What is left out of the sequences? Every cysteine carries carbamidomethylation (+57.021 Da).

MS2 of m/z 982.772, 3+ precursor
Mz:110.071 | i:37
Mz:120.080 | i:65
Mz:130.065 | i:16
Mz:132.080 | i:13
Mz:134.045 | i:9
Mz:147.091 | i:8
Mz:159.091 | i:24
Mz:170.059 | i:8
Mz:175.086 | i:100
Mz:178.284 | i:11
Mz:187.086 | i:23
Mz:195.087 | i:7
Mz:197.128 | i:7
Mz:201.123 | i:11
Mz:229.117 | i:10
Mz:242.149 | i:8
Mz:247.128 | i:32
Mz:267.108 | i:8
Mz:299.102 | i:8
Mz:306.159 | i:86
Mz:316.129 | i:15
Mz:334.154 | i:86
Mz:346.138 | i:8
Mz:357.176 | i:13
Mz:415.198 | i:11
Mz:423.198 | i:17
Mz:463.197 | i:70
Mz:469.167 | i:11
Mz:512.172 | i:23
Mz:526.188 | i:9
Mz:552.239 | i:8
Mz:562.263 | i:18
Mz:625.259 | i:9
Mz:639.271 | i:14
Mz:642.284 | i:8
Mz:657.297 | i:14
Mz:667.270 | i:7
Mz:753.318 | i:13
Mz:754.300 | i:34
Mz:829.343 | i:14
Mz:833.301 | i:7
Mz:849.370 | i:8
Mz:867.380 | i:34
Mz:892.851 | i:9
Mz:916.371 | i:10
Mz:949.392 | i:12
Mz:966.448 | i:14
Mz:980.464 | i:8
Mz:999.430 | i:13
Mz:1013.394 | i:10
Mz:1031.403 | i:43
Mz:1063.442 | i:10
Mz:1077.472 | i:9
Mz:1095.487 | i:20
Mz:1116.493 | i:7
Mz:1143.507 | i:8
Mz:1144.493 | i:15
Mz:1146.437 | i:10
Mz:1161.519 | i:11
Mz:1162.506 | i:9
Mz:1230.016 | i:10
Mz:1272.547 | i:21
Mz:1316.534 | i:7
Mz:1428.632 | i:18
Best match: FWEVISDEHGIDPTGTYHGDSDLQLD
Estimated probability: 90%
Chemical formula: C130H184N32O47
Matched intensity: 51%
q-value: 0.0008
Protein match: Tubulin beta chain (TUBB, P07437)
Protein positions: 20-45
Species: Homo sapiens
Precursor neutral mass: 2945.294 Da
Termini: one end was not made by the enzyme
Residues whose order the peaks leave open: F1-W2, I5-H9, G10-D12, P13-T16, H18-D22, L23-Q24
Assignments:
134.045	y(1)
247.128	y(2)
999.430	y(9)
1162.506	y(10)
334.154	b(2)
463.197	b(3)
562.263	b(4)
1143.507	b(9)
1428.632	b(12)
1230.016	b(22) 2+
229.117	y(2)-H2O
357.176	y(3)-H2O
1144.493	y(10)-H2O
306.159	a(2)
195.087	internal-HG
201.123	internal-IS
242.149	internal-LQ
267.108	internal-EH
316.129	internal-WE
415.198	internal-WEV
423.198	internal-HGID
469.167	internal-SDEH
657.297	internal-PTGTYH
110.071	imm H
120.080	imm F
159.091	imm W

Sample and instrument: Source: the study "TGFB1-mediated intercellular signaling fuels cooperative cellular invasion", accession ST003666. Species: Homo sapiens. The sample: material: conditioned medium; strain: follower subpopulation. Proteins were subjected to digestion with trypsin. Which instrument and fragmentation? Thermo Orbitrap Fusion Lumos Tribrid and HCD.